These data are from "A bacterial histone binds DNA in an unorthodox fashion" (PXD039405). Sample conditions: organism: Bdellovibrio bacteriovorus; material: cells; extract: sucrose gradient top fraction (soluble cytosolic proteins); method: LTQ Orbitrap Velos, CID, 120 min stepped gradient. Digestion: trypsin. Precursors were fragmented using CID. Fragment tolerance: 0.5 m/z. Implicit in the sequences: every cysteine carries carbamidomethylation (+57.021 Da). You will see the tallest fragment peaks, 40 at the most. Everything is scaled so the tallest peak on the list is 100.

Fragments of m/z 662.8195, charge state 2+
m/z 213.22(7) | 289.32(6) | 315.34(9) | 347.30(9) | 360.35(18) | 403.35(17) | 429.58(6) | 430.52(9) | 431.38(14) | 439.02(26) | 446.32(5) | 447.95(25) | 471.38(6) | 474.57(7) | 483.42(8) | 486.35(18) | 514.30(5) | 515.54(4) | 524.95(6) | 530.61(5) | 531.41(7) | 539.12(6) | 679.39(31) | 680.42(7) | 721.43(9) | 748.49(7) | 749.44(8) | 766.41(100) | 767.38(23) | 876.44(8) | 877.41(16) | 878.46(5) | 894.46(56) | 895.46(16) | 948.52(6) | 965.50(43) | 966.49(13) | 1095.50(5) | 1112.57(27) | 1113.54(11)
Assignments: 289.32: y2 +NR, 679.39: y5 +EM[+15.9949]N, 766.41: y6 +S, 894.46: y7 +Q, 447.95: y7 2+, 965.50: y8 +A, 483.42: y8 2+, 1112.57: y9 +F, 213.22: b2 +VL, 360.35: b3 +F, 431.38: b4 +A, 748.49: y6-H2O, 749.44: y6-NH3, 876.44: y7-H2O, 877.41: y7-NH3, 948.52: y8-NH3, 1095.50: y9-NH3, 531.41: a5, 403.35: y3 or a4, 680.42: y5 isotope, 767.38: y6 isotope, 878.46: y7-NH3 isotope, 895.46: y7 isotope, 966.49: y8 isotope, 1113.54: y9 isotope
Top candidate: VLFAQSEM[+15.9949]NNR
Estimated probability: 0.99
Alternative assignments: none
Intensity explained: 79% | Backbone bonds with an ion: 6 of 10 | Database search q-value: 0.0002 | Source protein: DNA gyrase subunit A (gyrA, A0A150WQX8) | Position in protein: 50-60 | Protein's organism: Bdellovibrio bacteriovorus | Precursor neutral mass: 1323.624 Da